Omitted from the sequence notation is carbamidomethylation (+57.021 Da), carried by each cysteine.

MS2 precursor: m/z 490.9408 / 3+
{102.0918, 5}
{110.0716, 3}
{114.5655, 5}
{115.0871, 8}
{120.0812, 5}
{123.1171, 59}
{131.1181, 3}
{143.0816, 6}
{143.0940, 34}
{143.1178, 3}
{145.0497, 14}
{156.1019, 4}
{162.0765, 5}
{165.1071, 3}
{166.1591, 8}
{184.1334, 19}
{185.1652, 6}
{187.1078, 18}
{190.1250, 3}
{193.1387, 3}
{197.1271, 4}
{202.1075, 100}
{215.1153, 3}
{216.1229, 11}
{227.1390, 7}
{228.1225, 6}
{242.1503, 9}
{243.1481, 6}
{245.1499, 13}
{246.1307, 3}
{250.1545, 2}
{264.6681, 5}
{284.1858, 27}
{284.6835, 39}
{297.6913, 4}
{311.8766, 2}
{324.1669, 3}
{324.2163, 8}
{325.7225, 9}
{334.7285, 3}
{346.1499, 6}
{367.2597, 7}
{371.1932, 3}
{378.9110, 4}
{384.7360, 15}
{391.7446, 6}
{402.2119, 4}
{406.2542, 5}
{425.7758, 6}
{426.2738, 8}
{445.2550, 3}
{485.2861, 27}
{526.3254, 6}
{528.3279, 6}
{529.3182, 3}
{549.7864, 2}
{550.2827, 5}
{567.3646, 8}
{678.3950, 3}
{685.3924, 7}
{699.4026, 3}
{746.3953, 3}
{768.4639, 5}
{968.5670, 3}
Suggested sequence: AAVLQELATHLHPA
How sure: tentative
Observed mass: 1469.801 Da
Matched peaks:
- imm H, 110.0716
- a2, 115.0871
- b2, 143.0816
- y2, 187.1078
- b3, 242.1503
- y3, 324.1669
- y10-H2O 2+, 549.7864
- y10-NH3 2+, 550.2827
- y7, 746.3953

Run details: The sample was sourced from Mus musculus. The study asks whether glycolipid- and galectin-driven (GL-Lect) endocytosis operates in mouse intestinal enterocytes. Galectins in jejunum enterocyte lysates were enriched with lactose beads and identified by MS. His-tagged galectin-3 bound to jejunum (versus PBS alone) was pulled down with Ni-NTA to identify its binding partners. Sample details: strain: C57BL/6; material: jejunum enterocytes. The protein sample was treated with trypsin for digestion. Peptide fragmentation: HCD.